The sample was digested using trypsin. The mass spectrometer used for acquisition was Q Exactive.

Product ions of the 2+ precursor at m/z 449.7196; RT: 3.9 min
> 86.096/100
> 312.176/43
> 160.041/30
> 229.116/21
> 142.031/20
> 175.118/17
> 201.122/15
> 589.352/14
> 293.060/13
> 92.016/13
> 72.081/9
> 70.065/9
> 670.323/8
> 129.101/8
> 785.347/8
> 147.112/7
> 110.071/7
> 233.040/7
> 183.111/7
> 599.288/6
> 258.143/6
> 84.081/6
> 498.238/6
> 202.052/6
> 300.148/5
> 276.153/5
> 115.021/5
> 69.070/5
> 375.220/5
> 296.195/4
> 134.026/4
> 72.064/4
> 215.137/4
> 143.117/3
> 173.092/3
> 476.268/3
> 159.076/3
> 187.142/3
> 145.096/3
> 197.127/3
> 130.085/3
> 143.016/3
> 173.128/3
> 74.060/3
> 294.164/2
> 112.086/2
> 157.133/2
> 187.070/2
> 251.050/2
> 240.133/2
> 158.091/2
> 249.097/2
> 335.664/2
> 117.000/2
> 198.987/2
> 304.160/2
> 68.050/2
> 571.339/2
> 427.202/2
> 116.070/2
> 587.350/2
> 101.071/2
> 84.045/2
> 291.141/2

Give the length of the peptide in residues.
8 residues in total.

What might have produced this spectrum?
IDATADHR
Conf.: 99%

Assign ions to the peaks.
{"immonium T": 74.060, "immonium L/I": 86.096, "immonium H": 110.071, "immonium R-NH3": 112.086, "internal-AT-CO": 145.096, "y1-NH3": 158.091, "internal-DA-CO": 159.076, "internal-AT": 173.092, "y1": 175.118, "internal-DA": 187.070, "a2": 201.122, "b2": 229.116, "y5-H2O++": 291.141, "y2-H2O": 294.164, "y5++": 300.148, "y2": 312.176, "y6++": 335.664, "y3": 427.202, "y4": 498.238, "y5": 599.288, "y6": 670.323, "y7": 785.347}

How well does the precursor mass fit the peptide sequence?
-6.4 ppm, based on a calculated m/z of 449.7225.

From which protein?
SMP-30/Gluconolactonase/LRE-like region domain-containing protein (NITMOv2_0667, A0A0K2G820), residues 179 to 186.

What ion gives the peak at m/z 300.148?
m/z 300.148 is due to y5++, that is, the last 5 residues (TADHR), charge 2+.